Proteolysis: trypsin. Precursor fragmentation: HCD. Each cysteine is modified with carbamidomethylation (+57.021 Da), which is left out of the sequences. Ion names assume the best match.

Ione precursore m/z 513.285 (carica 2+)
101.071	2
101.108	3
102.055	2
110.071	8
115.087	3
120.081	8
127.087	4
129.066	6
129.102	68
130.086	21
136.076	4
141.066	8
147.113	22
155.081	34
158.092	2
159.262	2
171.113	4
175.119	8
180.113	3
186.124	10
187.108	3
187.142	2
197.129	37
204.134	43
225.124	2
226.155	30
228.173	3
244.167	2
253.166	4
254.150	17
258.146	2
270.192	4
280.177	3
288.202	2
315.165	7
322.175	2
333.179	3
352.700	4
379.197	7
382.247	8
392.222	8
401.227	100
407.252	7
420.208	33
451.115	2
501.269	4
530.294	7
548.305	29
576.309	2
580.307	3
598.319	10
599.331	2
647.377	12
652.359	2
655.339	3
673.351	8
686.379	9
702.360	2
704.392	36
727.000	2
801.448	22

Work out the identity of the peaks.
147.113,y1 +K
204.134,y2 +G
333.179,y3 +E
420.208,y4 +S
548.305,y5 +K
647.377,y6 +V
704.392,y7 +G
352.700,y7(2+)
801.448,y8 +P
401.227,y8(2+)
225.124,b2 +(-17.03)-QL
322.175,b3 +P
379.197,b4 +G
129.102,y1-H2O
130.086,y1-NH3
186.124,y2-H2O
187.108,y2-NH3
315.165,y3-H2O
530.294,y5-H2O
686.379,y7-H2O
392.222,y8-H2O(2+)
197.129,a2
127.087,internal PG-CO
155.081,internal PG
254.150,internal PGV
382.247,internal PGVK
598.319,internal PGVKSE
101.071,immonium Q
101.108,immonium K
102.055,immonium E

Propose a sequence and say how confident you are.
(-17.03)-QLPGVKSEGK (0.99)

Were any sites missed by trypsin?
Count: 1. Location: after K6.

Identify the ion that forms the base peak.
The ion y8(2+) gives the peak at m/z 401.227; it corresponds to the last 8 residues (PGVKSEGK), charge 2+.